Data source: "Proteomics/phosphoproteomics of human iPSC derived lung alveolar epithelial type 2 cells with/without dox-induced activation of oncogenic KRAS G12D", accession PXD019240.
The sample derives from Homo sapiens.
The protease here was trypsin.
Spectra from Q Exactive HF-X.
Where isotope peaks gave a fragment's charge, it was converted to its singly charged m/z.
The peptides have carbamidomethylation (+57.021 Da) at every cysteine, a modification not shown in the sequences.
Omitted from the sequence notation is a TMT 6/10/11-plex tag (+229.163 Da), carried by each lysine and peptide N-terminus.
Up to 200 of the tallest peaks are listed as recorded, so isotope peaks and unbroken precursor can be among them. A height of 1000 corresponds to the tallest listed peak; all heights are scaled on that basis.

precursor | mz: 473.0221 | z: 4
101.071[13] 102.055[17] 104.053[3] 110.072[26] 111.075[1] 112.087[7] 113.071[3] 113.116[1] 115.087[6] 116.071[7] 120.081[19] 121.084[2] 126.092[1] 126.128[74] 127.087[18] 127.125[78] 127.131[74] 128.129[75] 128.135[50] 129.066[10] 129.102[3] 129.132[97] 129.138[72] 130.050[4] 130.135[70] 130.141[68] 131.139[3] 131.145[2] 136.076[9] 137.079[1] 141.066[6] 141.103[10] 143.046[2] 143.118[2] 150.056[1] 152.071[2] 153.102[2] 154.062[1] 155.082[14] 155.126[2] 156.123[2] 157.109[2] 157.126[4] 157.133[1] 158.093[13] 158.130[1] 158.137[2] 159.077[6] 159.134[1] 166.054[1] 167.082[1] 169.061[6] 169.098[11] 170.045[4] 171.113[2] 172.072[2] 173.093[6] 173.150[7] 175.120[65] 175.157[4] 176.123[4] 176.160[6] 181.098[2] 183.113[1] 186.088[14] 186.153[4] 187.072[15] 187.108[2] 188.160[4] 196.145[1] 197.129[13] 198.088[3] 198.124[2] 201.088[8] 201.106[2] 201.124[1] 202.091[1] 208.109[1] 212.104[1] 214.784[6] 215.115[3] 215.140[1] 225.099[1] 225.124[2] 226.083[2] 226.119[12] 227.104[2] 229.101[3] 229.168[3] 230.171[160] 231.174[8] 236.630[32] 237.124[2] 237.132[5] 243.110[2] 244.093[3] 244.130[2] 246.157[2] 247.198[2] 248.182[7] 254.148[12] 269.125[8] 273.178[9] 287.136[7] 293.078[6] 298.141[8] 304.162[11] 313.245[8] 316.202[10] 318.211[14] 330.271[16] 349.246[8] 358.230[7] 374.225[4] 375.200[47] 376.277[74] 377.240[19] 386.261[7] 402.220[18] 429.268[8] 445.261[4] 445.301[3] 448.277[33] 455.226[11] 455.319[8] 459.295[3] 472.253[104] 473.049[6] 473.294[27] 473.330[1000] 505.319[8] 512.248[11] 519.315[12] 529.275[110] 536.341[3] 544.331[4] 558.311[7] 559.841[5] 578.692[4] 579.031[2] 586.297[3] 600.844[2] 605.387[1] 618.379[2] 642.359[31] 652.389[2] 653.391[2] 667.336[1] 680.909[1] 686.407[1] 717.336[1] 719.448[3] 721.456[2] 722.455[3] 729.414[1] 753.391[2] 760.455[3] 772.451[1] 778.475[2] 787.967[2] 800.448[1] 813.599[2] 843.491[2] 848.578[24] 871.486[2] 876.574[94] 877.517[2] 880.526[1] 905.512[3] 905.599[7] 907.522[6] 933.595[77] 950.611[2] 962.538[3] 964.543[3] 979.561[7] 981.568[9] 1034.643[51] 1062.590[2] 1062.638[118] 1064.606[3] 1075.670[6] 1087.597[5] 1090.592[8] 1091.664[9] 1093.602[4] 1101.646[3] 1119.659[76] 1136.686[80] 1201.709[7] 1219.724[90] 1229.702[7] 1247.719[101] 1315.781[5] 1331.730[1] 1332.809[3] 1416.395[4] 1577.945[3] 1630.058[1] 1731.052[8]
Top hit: FAAKGEGQLGPAER (confidence 99%)
Molecular formula: C78[13C]8H139N21[15N]2O24
Calculated mass: 1888.0572 Da
Backbone bonds with an ion: 13 of 13
Source protein: Elongation factor 2 (EEF2, P13639)
Position in protein: 236-249
Organism: Homo sapiens
Measured neutral mass: 1888.059 Da
Peak annotations: 230.171 is intact tag, 1062.638 is b6, 529.275 is y5, 1247.719 is b8, 129.132 is tag reporter, 876.574 is b4, 1219.724 is a8, 127.125 is tag reporter, 933.595 is b5, 1119.659 is b7, 128.129 is tag reporter, 127.131 is tag reporter, 126.128 is tag reporter, 129.138 is tag reporter, 130.135 is tag reporter, 130.141 is tag reporter, 175.120 is y1, 1034.643 is a6, 128.135 is tag reporter, 375.200 is y3, 448.277 is b2, 236.630 is y4^2, 642.359 is y6, 848.578 is a4, 377.240 is b1, 120.081 is Imm-F, 127.087 is internal GP-CO, 102.055 is Imm-E, 187.072 is internal GE, 155.082 is internal GP, 186.088 is internal GQ, 158.093 is y1-NH3, 101.071 is Imm-Q, 226.119 is internal GPA, 519.315 is b3, 304.162 is y2, 512.248 is y5-NH3, 455.226 is y4-NH3, 169.098 is internal PA, 141.103 is internal PA-CO, 1091.664 is a7, 298.141 is internal PAE, 231.174 is intact tag isotope, 201.088 is internal AE, 349.246 is a1, 287.136 is y2-NH3, 1229.702 is b8-H2O, 112.087 is Imm-R-NH3, 905.599 is a5, 169.061 is internal GE-H2O, 173.093 is internal AE-CO, 159.077 is internal GE-CO, 237.132 is y4^2 isotope, 544.331 is internal KGE, 176.123 is y1 isotope, 1101.646 is b7-H2O, 131.139 is tag reporter, 244.093 is internal GEG, 226.083 is internal GEG-H2O, 143.118 is internal LG-CO, 753.391 is y7-NH3, 131.145 is tag reporter, 157.109 is y1-H2O, 171.113 is internal LG, 121.084 is Imm-F isotope, 680.909 is b9^2, 202.091 is internal AE isotope